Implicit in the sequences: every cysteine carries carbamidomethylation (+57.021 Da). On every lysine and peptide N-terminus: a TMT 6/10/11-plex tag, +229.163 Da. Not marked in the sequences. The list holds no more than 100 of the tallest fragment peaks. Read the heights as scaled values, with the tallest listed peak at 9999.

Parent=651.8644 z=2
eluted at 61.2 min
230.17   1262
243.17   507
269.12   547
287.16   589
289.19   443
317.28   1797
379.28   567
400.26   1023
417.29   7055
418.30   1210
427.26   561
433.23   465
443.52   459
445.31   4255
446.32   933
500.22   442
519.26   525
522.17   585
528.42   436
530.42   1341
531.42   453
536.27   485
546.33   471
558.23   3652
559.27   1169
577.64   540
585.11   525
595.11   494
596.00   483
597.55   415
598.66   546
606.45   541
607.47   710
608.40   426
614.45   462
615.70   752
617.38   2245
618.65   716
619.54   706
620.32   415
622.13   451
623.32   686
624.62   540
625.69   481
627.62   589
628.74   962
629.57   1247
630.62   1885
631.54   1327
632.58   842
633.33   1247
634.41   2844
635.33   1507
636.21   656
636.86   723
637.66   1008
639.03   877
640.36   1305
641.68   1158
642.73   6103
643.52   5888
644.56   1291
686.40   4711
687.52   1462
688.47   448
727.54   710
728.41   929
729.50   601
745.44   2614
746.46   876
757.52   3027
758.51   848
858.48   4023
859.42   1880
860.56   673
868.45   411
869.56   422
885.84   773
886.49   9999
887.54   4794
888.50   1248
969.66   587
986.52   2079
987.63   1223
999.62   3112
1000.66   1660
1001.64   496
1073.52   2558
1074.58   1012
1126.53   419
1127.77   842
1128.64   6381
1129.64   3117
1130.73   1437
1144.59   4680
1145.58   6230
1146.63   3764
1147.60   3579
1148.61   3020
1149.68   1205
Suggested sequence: SQIQAEIER
Confidence in the match: confident
Modifications: only the fixed ones | Matched intensity: 52% | Order not fixed by the main ion series: none
Ions assigned:
y2-NH3+	287.16
a1+	289.19
b1+	317.28
y3-NH3+	400.26
y3+ or a2+	417.29
b2-H2O+	427.26
b2+	445.31
b2+ M+1	446.32
a3+	530.42
y4+	546.33
b3+	558.23
b3+ M+1	559.27
y5+	617.38
precursor-H2O++	642.73
b4+	686.40
b4+ M+1	687.52
y6-NH3+	728.41
y6+	745.44
y6+ M+1	746.46
b5+	757.52
b5+ M+1	758.51
y7+	858.48
y7+ M+1	859.42
b6-H2O+	868.45
b6-NH3+	869.56
b6+	886.49
b6+ M+1	887.54
y8+	986.52
y8+ M+1	987.63
b7+	999.62
b7+ M+1	1000.66
b8+	1128.64
b8+ M+1	1129.64

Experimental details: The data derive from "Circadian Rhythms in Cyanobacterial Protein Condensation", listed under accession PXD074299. Organism(s): Synechococcus elongatus PCC 7942 = FACHB-805. The sample: strain: PCC 7942; time: dawn; extract: insoluble pellet fraction. Enzymatic digestion was performed using trypsin. The instrument in this experiment was Orbitrap Fusion Lumos; ions were fragmented by CID. Fragment m/z values are accurate only to about 0.5.